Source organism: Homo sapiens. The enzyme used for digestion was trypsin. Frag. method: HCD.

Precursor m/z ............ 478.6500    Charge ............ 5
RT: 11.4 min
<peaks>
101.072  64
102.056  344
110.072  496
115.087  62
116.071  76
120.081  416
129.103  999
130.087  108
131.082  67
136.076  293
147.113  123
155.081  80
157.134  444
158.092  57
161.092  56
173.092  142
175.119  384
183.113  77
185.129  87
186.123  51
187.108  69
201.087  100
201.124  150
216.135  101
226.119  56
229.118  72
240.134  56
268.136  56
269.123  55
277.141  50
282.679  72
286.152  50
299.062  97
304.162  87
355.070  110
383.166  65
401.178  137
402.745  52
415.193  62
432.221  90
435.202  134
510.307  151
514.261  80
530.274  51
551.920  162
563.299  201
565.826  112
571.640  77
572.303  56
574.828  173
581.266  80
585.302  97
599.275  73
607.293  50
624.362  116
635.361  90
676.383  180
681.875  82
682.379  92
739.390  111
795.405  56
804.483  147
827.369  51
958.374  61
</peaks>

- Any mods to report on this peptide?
  None to report.

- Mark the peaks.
  175.119 [y1]; 304.162 [y2]; 435.202 [y3]; 563.299 [y4]; 676.383 [y5]; 804.483 [y6]; 402.745 [y6 2+]; 510.307 [y8 2+]; 574.828 [y9 2+]; 624.362 [y10 2+]; 681.875 [y11 2+]; 739.390 [y12 2+]; 185.129 [b2]; 585.302 [b5]; 158.092 [y1-NH3]; 286.152 [y2-H2O]; 565.826 [y9-H2O 2+]; 795.405 [y13-NH3 2+]; 157.134 [a2]; 383.166 [int. ERD-H2O]; 401.178 [int. ERD]; 514.261 [int. LERD]; 102.056 [imm. E]; 682.379 [y11 2+ isotope]

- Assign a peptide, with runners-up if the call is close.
  1. ALERDPTEDDVESKKIKMER (prob. 0.90)

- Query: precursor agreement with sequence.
  The deviation from the calculated m/z of 478.6464 is +7.6 ppm.

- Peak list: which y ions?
  y1, y2, y3, y4, y5, y6, y8, y9, y10, y11 and y12.

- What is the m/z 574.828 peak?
  The peak at m/z 574.828 is y9 2+: the last 9 residues (ESKKIKMER), charge 2+.

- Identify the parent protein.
  Transcriptional repressor p66-alpha (GATAD2A, Q86YP4), residues 14 to 33.